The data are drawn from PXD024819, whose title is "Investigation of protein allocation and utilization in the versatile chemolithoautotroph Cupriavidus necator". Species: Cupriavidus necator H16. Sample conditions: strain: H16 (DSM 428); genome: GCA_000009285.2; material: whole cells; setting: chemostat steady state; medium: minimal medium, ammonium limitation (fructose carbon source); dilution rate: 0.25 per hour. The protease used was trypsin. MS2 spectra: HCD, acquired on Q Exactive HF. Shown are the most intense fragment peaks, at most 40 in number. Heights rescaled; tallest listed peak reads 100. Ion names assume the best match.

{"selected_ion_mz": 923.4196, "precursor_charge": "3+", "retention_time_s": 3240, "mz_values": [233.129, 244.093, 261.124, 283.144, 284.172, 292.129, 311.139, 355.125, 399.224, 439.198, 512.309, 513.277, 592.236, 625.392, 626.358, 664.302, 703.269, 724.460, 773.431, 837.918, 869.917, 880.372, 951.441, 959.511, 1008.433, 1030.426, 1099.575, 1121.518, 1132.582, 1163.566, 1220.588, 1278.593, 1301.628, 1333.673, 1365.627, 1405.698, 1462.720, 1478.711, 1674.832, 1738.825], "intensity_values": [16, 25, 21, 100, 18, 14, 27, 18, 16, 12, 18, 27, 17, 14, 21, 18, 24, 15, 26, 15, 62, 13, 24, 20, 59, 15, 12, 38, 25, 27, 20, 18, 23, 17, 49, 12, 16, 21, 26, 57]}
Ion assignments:
mz,ion
284.172,y2
513.277,y4
626.358,y5
773.431,y6
959.511,y7
1163.566,y9
1278.593,y10
1365.627,y11
1478.711,y12
1738.825,y14
869.917,y14^2
951.441,y15^2
311.139,b2
439.198,b3
1030.426,b9
1099.575,y9-CH4SO
1301.628,y11-CH4SO
1674.832,y14-CH4SO
837.918,y14-CH4SO^2
283.144,a2
233.129,internal-YP-CO
244.093,internal-QD
261.124,internal-YP
292.129,internal-YQ
Possible peptides: {"FYQDGAANYPYLSDGM(+15.99)WFLTQHK": "99%"}
Modified residues: oxidation on M16
Intensity explained: 66%
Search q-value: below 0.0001
Order taken from the database: F1-Y2, D4-N8, P10-Y11, G15-M16, T20-Q21, H22-K23